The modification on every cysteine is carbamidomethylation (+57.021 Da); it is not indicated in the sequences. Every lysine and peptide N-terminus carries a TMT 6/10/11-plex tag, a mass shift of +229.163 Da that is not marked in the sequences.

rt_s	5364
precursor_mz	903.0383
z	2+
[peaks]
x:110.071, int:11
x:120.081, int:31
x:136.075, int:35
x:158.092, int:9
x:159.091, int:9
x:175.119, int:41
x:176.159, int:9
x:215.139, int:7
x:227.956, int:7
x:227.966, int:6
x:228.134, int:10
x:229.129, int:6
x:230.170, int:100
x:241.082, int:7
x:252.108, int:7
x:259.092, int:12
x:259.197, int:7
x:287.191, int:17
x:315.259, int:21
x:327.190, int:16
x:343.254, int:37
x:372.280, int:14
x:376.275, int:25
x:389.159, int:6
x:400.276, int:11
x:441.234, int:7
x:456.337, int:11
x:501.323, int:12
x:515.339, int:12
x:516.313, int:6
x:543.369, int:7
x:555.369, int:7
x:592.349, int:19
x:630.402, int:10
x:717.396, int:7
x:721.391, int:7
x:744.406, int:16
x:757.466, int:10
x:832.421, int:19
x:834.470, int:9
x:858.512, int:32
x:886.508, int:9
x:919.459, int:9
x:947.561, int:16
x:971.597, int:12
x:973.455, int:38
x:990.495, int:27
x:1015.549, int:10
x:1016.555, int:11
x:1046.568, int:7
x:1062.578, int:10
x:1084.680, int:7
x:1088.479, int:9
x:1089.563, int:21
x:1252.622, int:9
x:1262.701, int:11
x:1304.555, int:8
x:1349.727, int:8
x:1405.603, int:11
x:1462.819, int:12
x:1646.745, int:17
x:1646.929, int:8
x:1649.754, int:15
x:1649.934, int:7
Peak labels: 376.28: y1, 592.35: y3, 721.39: y4, 834.47: y5, 947.56: y6, 1062.58: y7, 1262.70: y9, 1349.73: y10, 1462.82: y11, 343.25: b1, 456.34: b2, 543.37: b3, 630.40: b4, 858.51: b6, 971.60: b7, 1084.68: b8, 315.26: a1, 230.17: intact tag
Call: IISSIDLLESEK
ID confidence: confident, 99%
Monoisotopic mass: 1804.0599 Da
Precursor mass error: +1.2 ppm
Intensity explained: 37%
Bond coverage: 10 of 11
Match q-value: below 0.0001
Protein's organism: Drosophila melanogaster
Stretches of unproven order: S10-E11

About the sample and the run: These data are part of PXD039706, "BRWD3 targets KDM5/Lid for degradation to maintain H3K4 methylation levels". The analysed material came from Drosophila melanogaster. Sample conditions: material: embryos; time: 18-24 h after egg laying; extract: anti-HA immunoprecipitation; mixed conditions: BRWD3-HA IP and Oregon-R control IP, 3 replicates each. Proteolysis was carried out with trypsin. Spectra were recorded on Orbitrap Fusion using HCD fragmentation.